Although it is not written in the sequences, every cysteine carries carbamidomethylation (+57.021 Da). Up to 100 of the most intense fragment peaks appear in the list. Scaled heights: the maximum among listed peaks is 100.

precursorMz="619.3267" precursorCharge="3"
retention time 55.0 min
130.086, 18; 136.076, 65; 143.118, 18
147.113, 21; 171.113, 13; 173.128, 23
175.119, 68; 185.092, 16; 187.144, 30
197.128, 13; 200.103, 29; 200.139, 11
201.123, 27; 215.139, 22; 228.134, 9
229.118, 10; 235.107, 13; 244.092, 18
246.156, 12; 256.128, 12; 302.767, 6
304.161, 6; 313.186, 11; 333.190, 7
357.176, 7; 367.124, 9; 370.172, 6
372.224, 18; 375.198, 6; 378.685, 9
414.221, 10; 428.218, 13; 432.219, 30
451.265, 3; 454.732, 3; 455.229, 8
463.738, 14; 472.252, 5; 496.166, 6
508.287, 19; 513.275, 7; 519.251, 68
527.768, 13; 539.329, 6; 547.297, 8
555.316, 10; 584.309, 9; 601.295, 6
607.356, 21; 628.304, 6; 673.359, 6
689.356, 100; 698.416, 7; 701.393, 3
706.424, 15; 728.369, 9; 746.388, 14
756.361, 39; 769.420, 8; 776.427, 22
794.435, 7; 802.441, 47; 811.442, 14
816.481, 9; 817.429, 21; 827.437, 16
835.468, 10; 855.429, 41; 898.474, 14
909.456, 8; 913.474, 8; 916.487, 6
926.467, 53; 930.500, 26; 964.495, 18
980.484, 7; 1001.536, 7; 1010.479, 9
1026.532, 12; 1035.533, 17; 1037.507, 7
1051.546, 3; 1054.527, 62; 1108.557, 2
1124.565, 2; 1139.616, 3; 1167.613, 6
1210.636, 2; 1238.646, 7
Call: DQLRDQVAQLAVSGAER
How sure: 99%
Modified residues: none; Molecular formula: C76H130N26O28; Precursor mass error: +1.9 ppm; Bonds covered: 15 of 16; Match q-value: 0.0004; Measured neutral mass: 1854.958 Da
Fragment ions:
| m/z | ion |
|---|---|
| 143.12 | internal VA-CO |
| 171.11 | internal VA |
| 175.12 | y1 |
| 200.10 | internal AQ |
| 200.14 | internal QV-CO |
| 228.13 | internal QV |
| 244.09 | b2 |
| 304.16 | y2 |
| 313.19 | internal AQL |
| 357.18 | b3 |
| 370.17 | b6-NH3++ |
| 375.20 | y3 |
| 378.69 | b6++ |
| 428.22 | b7++ |
| 432.22 | y4 |
| 454.73 | b8-H2O++ |
| 455.23 | b8-NH3++ |
| 463.74 | b8++ |
| 513.28 | b4 |
| 519.25 | y5 |
| 527.77 | b9++ |
| 584.31 | b10++ |
| 601.30 | y6-NH3 |
| 628.30 | b5 |
| 689.36 | y7 |
| 728.37 | a6 |
| 756.36 | b6 |
| 802.44 | y8 |
| 827.44 | a7 |
| 855.43 | b7 |
| 898.47 | a8 |
| 913.47 | y9-NH3 |
| 926.47 | b8 |
| 930.50 | y9 |
| 1001.54 | y10 |
| 1026.53 | a9 |
| 1037.51 | b9-NH3 |
| 1054.53 | b9 |
| 1139.62 | a10 |
| 1167.61 | b10 |
| 1238.65 | b11 |

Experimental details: Enzymatic digestion was performed using trypsin. Mass spectrometer: Q Exactive.